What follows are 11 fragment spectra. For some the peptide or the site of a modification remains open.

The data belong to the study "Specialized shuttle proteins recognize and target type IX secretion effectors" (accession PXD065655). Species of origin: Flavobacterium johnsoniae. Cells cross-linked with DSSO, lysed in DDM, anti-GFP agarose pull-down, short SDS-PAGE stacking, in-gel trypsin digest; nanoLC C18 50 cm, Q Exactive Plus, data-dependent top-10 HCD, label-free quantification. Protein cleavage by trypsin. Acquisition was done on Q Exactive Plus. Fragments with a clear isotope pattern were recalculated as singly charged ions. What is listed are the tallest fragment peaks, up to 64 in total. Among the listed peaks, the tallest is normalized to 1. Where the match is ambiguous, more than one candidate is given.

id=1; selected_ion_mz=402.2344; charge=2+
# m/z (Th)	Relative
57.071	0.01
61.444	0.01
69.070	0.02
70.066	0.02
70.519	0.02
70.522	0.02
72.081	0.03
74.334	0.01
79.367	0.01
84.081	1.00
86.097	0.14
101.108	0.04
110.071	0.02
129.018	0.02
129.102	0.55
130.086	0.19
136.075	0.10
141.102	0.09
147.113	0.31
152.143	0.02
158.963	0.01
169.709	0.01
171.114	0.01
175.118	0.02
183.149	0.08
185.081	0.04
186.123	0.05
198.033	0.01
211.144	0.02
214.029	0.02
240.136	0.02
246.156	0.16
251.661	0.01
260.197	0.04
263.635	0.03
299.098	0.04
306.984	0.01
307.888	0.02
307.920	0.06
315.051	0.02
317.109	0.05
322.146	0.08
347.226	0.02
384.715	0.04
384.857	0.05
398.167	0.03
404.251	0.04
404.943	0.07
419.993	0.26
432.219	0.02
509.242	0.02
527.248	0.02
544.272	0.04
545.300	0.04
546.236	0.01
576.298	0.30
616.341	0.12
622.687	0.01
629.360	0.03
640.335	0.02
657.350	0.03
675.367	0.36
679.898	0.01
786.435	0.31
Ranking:
1. KVD(+57.02)GSIK	high, 90%
Matched peaks: 72.081 is imm(V), 84.081 is imm(K-NH3), 86.097 is imm(L/I), 101.108 is a1, 129.102 is y1-H2O, 130.086 is y1-NH3, 147.113 is y1, 211.144 is b2-NH3, 260.197 is y2, 263.635 is b5-H2O++, 299.098 is int D(+57.02)GS-H2O, 317.109 is int D(+57.02)GS, 347.226 is y3, 404.251 is y4, 527.248 is b5-NH3, 544.272 is b5, 576.298 is y5, 629.360 is a6, 640.335 is b6-NH3, 657.350 is b6, 675.367 is y6

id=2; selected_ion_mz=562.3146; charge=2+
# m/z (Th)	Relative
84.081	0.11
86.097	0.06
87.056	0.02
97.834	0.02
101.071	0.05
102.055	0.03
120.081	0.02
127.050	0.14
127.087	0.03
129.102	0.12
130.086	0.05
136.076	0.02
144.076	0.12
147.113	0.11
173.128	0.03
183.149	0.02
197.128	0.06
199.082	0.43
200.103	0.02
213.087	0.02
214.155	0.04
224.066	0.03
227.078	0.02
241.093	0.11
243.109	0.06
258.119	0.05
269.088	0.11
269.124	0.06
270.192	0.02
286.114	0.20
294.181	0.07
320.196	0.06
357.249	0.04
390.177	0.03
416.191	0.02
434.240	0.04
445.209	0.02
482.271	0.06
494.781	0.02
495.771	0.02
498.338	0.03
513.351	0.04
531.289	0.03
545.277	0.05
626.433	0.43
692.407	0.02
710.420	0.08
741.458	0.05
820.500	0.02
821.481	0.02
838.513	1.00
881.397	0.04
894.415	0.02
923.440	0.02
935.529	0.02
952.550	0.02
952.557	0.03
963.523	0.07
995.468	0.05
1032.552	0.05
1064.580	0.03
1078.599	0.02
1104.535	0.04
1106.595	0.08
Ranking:
1. (+57.02)-NNPDLRPIK	high, 85%
Matched peaks: 84.081 is imm(K-NH3), 86.097 is imm(L/I), 87.056 is imm(N), 129.102 is y1-H2O, 130.086 is y1-NH3, 144.076 is a1, 147.113 is y1, 213.087 is int PD, 258.119 is a2, 269.088 is b2-NH3, 270.192 is int LR, 286.114 is b2, 357.249 is y3, 482.271 is int PDLR, 513.351 is y4, 626.433 is y5, 692.407 is int PDLRPI, 741.458 is y6, 820.500 is y7-H2O, 821.481 is y7-NH3, 838.513 is y7, 935.529 is y8-NH3, 952.557 is y8

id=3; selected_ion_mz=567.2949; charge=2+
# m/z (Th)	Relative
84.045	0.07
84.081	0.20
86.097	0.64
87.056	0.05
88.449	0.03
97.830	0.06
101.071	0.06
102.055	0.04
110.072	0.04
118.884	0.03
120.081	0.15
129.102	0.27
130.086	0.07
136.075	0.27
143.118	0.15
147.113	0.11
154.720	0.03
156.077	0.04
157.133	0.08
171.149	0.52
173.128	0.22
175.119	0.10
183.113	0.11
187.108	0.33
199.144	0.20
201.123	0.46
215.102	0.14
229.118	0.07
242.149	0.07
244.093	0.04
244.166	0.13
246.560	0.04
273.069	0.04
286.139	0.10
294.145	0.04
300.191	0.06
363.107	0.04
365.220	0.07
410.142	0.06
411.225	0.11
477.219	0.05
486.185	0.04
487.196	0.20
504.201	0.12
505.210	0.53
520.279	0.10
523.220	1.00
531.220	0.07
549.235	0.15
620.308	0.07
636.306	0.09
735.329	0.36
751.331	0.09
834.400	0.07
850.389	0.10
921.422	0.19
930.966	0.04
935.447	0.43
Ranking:
1. VVTVDFS(+27.99)NPK	high, 85%
Matched peaks: 84.081 is imm(K-NH3), 87.056 is imm(N), 120.081 is imm(F), 129.102 is y1-H2O, 130.086 is y1-NH3, 147.113 is y1, 171.149 is a2, 199.144 is b2, 244.166 is y2, 300.191 is b3, 620.308 is y5, 735.329 is y6, 834.400 is y7, 935.447 is y8

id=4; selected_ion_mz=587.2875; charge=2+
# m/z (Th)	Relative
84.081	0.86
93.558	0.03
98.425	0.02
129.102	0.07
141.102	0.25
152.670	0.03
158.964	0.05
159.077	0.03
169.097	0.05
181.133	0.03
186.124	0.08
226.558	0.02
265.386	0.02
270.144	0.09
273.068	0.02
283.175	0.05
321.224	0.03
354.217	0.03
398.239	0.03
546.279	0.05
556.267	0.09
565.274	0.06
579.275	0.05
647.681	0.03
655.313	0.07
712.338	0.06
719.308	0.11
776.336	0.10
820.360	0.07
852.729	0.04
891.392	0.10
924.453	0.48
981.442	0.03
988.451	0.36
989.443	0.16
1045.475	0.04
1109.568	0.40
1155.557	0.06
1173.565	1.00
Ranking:
1. K(+57.02)PATPGM(+15.99)ENR	very low, 25%
2. (+57.02)-KPATPGM(+15.99)ENR	very low, 15%
Matched peaks (top candidate): 283.175 is b2, 354.217 is b3, 655.313 is y6-CH4SO, 719.308 is y6, 820.360 is y7, 891.392 is y8, 924.453 is y9-CH4SO, 981.442 is b9-H2O, 988.451 is y9, 1173.565 is prec

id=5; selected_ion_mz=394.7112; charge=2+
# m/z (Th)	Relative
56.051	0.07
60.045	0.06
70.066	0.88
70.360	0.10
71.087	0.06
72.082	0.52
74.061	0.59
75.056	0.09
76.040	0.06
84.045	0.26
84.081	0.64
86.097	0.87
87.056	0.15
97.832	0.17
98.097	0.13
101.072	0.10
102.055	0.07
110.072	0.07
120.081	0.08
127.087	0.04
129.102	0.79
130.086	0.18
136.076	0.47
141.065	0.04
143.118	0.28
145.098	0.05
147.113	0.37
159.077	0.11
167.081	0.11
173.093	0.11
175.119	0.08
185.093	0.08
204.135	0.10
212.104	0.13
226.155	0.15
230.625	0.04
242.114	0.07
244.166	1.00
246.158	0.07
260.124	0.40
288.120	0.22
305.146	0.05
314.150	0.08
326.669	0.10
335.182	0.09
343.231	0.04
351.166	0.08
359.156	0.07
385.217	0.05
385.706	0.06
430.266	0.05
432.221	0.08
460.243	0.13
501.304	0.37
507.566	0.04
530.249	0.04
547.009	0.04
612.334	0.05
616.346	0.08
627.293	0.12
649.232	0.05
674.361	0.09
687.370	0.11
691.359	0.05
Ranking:
1. (+57.02)-TEASVPK	low, 55%
2. TE(+57.02)ASVPK	very low, 30%
Matched peaks (top candidate): 60.045 is imm(S), 70.066 is imm(P), 72.082 is imm(V), 74.061 is imm(T), 84.045 is imm(E-H2O), 84.081 is imm(K-NH3), 102.055 is imm(E), 129.102 is y1-H2O, 130.086 is y1-NH3, 147.113 is y1, 159.077 is b1, 226.155 is y2-H2O, 244.166 is y2, 260.124 is a2, 288.120 is b2, 343.231 is y3, 359.156 is b3, 385.706 is prec-H2O++, 430.266 is y4, 501.304 is y5, 612.334 is y6-H2O

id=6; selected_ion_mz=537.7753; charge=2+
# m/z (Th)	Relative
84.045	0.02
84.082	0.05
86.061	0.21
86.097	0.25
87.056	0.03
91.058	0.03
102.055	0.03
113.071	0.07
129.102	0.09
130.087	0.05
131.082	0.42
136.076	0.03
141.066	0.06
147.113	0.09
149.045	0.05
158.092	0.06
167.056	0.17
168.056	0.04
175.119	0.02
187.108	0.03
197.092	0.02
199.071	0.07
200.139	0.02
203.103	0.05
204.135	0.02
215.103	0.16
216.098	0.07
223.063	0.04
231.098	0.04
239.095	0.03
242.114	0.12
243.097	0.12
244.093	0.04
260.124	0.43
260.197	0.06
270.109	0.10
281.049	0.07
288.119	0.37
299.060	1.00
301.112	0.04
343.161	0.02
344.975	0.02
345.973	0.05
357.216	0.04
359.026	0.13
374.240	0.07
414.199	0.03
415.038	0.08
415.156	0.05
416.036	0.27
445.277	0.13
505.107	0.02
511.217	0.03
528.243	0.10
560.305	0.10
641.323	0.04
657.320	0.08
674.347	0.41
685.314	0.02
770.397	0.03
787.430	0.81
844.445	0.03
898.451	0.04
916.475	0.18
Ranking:
1. (+57.02)-TEINDANLK	moderate, 70%
2. TE(+57.02)INDANLK	very low, 5%
Matched peaks (top candidate): 84.045 is imm(E-H2O), 84.082 is imm(K-NH3), 86.097 is imm(L/I), 87.056 is imm(N), 102.055 is imm(E), 129.102 is y1-H2O, 130.087 is y1-NH3, 131.082 is a1, 147.113 is y1, 260.124 is a2, 260.197 is y2, 270.109 is b2-H2O, 288.119 is b2, 301.112 is int NDA, 343.161 is int IND, 357.216 is y3-NH3, 374.240 is y3, 414.199 is int INDA, 415.156 is int NDAN, 445.277 is y4, 560.305 is y5, 657.320 is y6-NH3, 674.347 is y6, 787.430 is y7, 916.475 is y8

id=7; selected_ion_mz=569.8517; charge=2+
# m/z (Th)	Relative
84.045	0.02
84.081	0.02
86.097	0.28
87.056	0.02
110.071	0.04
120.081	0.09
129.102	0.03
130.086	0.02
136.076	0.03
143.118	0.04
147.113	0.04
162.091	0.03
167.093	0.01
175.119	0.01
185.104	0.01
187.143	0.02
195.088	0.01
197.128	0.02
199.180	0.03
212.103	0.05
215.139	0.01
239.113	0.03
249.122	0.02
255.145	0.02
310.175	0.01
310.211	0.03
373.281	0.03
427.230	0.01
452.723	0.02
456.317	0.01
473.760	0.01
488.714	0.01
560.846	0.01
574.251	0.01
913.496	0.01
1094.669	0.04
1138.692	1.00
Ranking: not identified

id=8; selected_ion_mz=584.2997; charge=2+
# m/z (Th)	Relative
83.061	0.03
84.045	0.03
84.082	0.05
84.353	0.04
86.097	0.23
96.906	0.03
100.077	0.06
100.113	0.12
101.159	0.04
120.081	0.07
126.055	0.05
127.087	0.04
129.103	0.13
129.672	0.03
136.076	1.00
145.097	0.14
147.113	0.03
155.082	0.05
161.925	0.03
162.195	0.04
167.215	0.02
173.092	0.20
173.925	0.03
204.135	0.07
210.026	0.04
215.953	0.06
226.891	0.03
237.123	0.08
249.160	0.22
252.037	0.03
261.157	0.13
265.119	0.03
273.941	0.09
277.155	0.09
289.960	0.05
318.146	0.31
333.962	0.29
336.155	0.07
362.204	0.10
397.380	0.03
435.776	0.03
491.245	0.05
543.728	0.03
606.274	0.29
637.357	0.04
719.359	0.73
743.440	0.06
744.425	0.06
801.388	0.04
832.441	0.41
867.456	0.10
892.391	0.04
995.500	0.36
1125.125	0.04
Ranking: no confident match

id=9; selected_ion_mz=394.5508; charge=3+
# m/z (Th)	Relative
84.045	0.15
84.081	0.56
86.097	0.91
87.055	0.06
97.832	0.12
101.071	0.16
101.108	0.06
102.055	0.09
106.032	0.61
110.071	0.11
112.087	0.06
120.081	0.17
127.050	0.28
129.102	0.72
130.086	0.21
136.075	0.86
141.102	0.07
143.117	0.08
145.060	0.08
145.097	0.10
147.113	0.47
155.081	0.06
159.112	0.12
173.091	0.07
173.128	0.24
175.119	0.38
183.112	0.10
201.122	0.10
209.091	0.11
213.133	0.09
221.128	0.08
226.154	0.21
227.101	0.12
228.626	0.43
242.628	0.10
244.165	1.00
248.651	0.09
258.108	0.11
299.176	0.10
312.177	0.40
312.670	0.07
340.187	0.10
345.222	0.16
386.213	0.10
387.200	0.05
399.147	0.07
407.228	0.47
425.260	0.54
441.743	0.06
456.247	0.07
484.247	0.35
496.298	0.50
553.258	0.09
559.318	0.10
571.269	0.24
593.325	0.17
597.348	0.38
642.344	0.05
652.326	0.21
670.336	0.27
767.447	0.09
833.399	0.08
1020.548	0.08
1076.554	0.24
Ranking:
1. (+57.02)-NKDGLTALHR	low, 45%
2. NKD(+57.02)GLTALHR	very low, 15%
3. NK(+57.02)DGLTALHR	very low, 10%
Matched peaks (top candidate): 84.081 is imm(K-NH3), 86.097 is imm(L/I), 87.055 is imm(N), 101.108 is imm(K), 110.071 is imm(H), 112.087 is imm(R-NH3), 175.119 is y1, 213.133 is y3++, 248.651 is y4++, 299.176 is y5++, 312.177 is y2, 387.200 is a3, 425.260 is y3, 441.743 is y8++, 496.298 is y4, 597.348 is y5, 767.447 is y7

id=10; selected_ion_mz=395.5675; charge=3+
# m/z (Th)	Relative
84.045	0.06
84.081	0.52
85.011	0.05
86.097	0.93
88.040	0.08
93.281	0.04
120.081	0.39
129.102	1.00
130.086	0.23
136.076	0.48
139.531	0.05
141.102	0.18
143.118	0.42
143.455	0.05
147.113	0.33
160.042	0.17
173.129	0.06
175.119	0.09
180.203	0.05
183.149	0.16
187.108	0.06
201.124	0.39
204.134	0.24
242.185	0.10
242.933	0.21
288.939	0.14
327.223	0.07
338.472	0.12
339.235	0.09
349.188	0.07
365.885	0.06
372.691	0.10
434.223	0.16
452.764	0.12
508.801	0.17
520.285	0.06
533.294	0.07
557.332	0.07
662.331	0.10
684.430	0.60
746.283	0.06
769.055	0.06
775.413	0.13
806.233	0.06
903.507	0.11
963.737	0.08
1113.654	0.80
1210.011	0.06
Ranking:
1. APLKIEVTE(+57.02)K	moderate, 75%
Matched peaks: 84.045 is imm(E-H2O), 84.081 is imm(K-NH3), 86.097 is imm(L/I), 129.102 is y1-H2O, 130.086 is y1-NH3, 141.102 is a2, 147.113 is y1, 434.223 is y3, 508.801 is y8++, 533.294 is y4, 557.332 is y9++, 662.331 is y5, 775.413 is y6, 903.507 is y7, 1113.654 is y9

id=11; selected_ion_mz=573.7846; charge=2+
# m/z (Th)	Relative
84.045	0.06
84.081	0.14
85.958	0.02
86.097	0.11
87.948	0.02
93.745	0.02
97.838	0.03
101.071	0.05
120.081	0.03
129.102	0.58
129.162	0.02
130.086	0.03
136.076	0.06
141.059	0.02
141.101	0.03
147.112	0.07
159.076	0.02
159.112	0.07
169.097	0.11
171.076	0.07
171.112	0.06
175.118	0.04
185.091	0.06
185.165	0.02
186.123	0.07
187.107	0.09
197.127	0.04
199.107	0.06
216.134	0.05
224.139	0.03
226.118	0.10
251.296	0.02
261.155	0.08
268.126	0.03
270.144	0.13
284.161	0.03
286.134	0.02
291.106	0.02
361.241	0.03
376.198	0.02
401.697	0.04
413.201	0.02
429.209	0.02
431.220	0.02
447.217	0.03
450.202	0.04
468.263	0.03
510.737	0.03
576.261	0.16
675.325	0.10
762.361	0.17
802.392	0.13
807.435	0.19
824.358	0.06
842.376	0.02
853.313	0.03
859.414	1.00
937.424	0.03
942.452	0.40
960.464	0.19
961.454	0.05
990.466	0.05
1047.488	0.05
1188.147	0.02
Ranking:
1. VSTPSVEE(+57.02)NK	moderate, 75%
Matched peaks: 84.045 is imm(E-H2O), 84.081 is imm(K-NH3), 129.102 is y1-H2O, 130.086 is y1-NH3, 147.112 is y1, 159.112 is a2, 169.097 is b2-H2O, 171.112 is int TP-CO, 185.091 is int PS, 187.107 is b2, 199.107 is int TP, 261.155 is y2, 270.144 is b3-H2O, 284.161 is int PSV, 413.201 is int PSVE, 429.209 is y3-H2O, 447.217 is y3, 576.261 is y4, 675.325 is y5, 762.361 is y6, 859.414 is y7, 942.452 is y8-H2O, 960.464 is y8, 1047.488 is y9